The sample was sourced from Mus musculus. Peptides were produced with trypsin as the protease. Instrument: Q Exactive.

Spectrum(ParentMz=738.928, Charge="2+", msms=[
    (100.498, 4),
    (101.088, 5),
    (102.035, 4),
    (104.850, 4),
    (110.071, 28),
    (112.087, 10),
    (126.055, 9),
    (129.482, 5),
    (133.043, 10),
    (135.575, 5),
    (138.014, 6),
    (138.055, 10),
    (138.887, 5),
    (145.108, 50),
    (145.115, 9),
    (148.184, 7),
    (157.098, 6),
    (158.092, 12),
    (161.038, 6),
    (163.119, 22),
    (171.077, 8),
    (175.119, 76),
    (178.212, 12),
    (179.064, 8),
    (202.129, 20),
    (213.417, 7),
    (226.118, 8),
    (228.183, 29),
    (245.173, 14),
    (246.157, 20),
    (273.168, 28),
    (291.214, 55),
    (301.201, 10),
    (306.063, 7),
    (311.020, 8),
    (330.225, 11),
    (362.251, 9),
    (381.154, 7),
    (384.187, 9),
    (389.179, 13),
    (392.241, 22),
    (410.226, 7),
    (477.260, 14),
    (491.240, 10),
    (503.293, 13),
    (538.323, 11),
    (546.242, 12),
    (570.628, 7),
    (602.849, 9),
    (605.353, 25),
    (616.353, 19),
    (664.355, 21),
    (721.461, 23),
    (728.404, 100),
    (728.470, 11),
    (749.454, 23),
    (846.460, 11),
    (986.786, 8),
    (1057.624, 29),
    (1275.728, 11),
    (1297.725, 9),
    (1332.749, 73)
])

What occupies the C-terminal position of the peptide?
Arginine, symbol R.

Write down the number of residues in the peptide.
A total of 12 residues.

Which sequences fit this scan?
(itraq4)-GAFGK(itraq4)PQGTVAR, probability 99%

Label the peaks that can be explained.
ion	m/z
Imm-R-17	112.087
intact tag	145.108
y1-17	158.092
y1	175.119
b1	202.129
a2	245.173
y2	246.157
b2	273.168
internal PQGT	384.187
a3	392.241
b4	477.260
y5	503.293
y10^2	602.849
b10^2	616.353
a5	721.461
y7	728.404
b5	749.454
y9	1057.624
y11	1275.728

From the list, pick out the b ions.
b1, b2, b4, b5 and b10.

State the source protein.
Large ribosomal subunit protein uL16-like (Rpl10l, P86048), residues 117 to 128; it is shared, with other genes numbering 2.

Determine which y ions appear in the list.
y1, y2, y5, y7, y9, y10 and y11.